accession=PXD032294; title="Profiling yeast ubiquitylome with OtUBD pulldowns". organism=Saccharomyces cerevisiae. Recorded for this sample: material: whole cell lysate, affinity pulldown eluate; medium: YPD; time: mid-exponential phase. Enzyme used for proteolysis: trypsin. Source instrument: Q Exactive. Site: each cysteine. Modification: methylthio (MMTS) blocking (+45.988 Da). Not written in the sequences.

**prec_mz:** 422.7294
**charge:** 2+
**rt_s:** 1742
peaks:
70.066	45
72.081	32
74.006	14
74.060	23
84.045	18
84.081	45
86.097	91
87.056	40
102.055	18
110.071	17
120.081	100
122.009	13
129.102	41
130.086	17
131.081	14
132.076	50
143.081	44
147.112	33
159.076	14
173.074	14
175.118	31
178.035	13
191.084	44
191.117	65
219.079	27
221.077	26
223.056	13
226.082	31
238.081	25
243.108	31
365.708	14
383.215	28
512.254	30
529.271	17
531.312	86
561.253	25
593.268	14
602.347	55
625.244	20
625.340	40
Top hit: NQAPSSLK [confident]
Modified residues: none
Calculated monoisotopic mass: 843.4450 Da
Backbone bonds with an ion: 4 of 7
Precursor neutral mass: 843.444 Da
Labelled peaks: y1 147.11, y5 531.31, y6 602.35, y7(2+) 365.71, b2 243.11, y1-H2O 129.10, y1-NH3 130.09, b2-NH3 226.08, a1 87.06, imm. P 70.07, imm. Q-NH3 84.05, imm. K-NH3 84.08, imm. L/I 86.10